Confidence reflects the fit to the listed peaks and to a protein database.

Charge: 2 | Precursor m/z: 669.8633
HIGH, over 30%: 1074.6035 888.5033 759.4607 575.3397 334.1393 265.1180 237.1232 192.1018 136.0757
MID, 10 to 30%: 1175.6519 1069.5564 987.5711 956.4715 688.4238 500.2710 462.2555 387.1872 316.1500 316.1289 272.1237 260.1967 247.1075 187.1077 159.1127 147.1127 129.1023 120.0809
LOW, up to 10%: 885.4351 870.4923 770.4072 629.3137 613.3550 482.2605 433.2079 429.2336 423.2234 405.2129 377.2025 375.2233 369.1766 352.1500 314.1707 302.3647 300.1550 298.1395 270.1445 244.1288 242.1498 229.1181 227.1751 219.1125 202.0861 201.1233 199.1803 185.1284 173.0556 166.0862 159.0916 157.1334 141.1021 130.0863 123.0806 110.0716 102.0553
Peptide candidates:
* YTSVEAILSDLK	99%
Calculated monoisotopic mass: 1337.7078 Da | Precursor mass error: +3.1 ppm | Intensity explained: 71% | Bond coverage: 11 of 11
Fragment ions: 136.0757 [Y immonium] | 237.1232 [a2] | 1074.6035 [y10] | 888.5033 [y8] | 759.4607 [y7] | 265.1180 [b2] | 334.1393 [b3-H2O] | 575.3397 [y5] | 260.1967 [y2] | 462.2555 [y4] | 247.1075 [b2-H2O] | 159.1127 [internal SV-CO] | 688.4238 [y6] | 987.5711 [y9] | 387.1872 [internal SVEA] | 147.1127 [y1] | 1175.6519 [y11] | 187.1077 [internal SV] | 316.1500 [internal SVE] | 129.1023 [y1-H2O] | 375.2233 [y3] | 870.4923 [y8-H2O] | 314.1707 [internal EAI] | 433.2079 [b4-H2O] | 130.0863 [y1-NH3] | 298.1395 [internal SVE-H2O] | 199.1803 [internal IL-CO] | 201.1233 [internal LS] | 229.1181 [internal VE] | 429.2336 [internal ILSD] | 300.1550 [internal VEA] | 227.1751 [internal IL] | 352.1500 [b3] | 102.0553 [E immonium] | 185.1284 [internal AI] | 157.1334 [internal AI-CO]
Apparently also in the isolation window: DGVIADFFVTEK [z=2] - 173.0556 [b2] | 272.1237 [b3] | 377.2025 [y3] | 770.4072 [y6] | 885.4351 [y7] | 956.4715 [y8] | 1069.5564 [y9]

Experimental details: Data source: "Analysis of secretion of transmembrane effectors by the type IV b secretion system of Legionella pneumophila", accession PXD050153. The biological source of the sample is Legionella pneumophila. The peptides result from digestion with trypsin. For these measurements the instrument was Q Exactive and fragmentation was done by HCD.